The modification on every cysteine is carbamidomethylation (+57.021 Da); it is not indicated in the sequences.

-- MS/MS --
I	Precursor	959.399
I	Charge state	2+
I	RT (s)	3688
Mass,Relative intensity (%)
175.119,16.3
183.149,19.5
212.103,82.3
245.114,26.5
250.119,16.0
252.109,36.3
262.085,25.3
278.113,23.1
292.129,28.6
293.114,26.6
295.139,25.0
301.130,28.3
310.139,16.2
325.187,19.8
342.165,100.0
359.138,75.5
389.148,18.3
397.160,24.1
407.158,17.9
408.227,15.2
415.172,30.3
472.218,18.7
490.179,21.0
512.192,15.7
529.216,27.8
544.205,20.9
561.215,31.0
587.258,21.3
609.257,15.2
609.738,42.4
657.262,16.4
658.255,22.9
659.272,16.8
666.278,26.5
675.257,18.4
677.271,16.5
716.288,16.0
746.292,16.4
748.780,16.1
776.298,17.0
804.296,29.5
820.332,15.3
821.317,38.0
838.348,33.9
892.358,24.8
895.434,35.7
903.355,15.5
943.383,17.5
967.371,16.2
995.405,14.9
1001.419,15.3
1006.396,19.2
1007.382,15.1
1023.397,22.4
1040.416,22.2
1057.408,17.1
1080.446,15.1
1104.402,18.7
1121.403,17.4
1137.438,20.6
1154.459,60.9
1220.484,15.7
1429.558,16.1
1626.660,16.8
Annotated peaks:
| m/z | ion |
|---|---|
| 310.139 | y2 |
| 838.348 | y6 |
| 1001.419 | y7 |
| 325.187 | b3 |
| 472.218 | b4 |
| 1080.446 | b9 |
| 609.257 | b10++ |
| 666.278 | b11++ |
| 292.129 | y2-H2O |
| 293.114 | y2-NH3 |
| 407.158 | y3-NH3 |
| 821.317 | y6-NH3 |
| 1429.558 | y11-NH3 |
| 183.149 | a2 |
Candidate: IPNM[+15.9949]MANEYHNYNQY
Probability correct: 0.75
Runners-up: IPNMM[+15.9949]ANEYHNYNQY - 0.25
Localization is not certain.
Protein match: Uncharacterized protein (g.18630, A0A1B6FTU5) | Neutral mass: 1916.783 Da

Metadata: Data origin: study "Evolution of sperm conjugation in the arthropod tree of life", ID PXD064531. Conditions of this sample: organism: Cuerna striata; material: spermatostyles (pooled from several males); extract: SDS-PAGE gel slice, in-gel tryptic digest; fraction: gel slice 3. The protein sample was treated with trypsin for digestion. The experiment used Orbitrap Fusion Lumos as its mass spectrometer.